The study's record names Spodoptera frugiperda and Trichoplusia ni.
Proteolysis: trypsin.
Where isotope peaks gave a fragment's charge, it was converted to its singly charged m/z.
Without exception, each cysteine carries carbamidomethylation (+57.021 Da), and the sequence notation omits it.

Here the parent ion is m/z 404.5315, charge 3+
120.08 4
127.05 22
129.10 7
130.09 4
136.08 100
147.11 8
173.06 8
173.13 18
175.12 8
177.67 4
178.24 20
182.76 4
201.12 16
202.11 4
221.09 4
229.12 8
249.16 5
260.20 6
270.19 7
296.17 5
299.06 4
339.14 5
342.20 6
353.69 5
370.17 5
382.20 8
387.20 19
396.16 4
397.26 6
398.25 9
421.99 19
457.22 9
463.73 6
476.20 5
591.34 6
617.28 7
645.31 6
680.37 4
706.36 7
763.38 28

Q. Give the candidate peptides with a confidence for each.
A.
1) GDIYGN[Deamidated]GHHLK [confident, 99%]

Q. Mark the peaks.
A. 129.10 y1-H2O | 130.09 y1-NH3 | 136.08 Imm-Y | 147.11 y1 | 173.06 b2 | 201.12 internal DI-CO | 221.09 internal YG | 229.12 internal DI | 260.20 y2 | 296.17 y5++ | 353.69 y6++ | 382.20 y7++ | 397.26 y3 | 463.73 y8++ | 591.34 y5 | 706.36 y6 | 763.38 y7

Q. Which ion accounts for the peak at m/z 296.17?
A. The peak at m/z 296.17 is the ion y5++, which here means the last 5 residues (GHHLK), charge 2+.

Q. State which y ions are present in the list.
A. y1, y2, y3, y5, y6, y7 and y8.